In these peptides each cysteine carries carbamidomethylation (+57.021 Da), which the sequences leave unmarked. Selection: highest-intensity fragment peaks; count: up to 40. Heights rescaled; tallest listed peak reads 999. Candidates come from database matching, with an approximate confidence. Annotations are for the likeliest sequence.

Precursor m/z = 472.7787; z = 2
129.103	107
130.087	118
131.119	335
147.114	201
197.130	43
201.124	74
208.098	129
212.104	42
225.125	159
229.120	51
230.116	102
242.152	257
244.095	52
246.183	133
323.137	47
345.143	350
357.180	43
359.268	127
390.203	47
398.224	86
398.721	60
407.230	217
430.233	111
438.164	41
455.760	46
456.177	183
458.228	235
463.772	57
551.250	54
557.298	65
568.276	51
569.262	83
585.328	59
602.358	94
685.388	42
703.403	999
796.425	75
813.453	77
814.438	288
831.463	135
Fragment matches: 703.403 [y6]; 345.143 [int(TQD)]; 814.438 [y7-NH3]; 242.152 [b2]; 458.228 [int(TQDL)]; 407.230 [y7-H2O(2+)]; 147.114 [y1]; 225.125 [b2-NH3]; 831.463 [y7]; 246.183 [y2]; 359.268 [y3]; 130.087 [y1-NH3]; 129.103 [y1-H2O]; 230.116 [int(QT)]; 602.358 [y5]; 569.262 [b5-NH3]; 813.453 [y7-H2O]; 201.124 [int(DL-CO)]; 585.328 [y5-NH3]; 463.772 [p-H2O(2+)]; 244.095 [int(QD)]; 229.120 [int(DL)]; 568.276 [b5-H2O]; 357.180 [int(QDL)]; 685.388 [y6-H2O]; 212.104 [int(QT-H2O)]
Candidate: LQTQDLVK
Match probability: 99%
Calculated monoisotopic mass: 943.5338 Da; Mass error: +9.5 ppm; Matched intensity: 76%; Bond coverage: 6 of 7; Measured neutral mass: 943.543 Da

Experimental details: Source species: Homo sapiens. The technique used to fragment the peptides was HCD.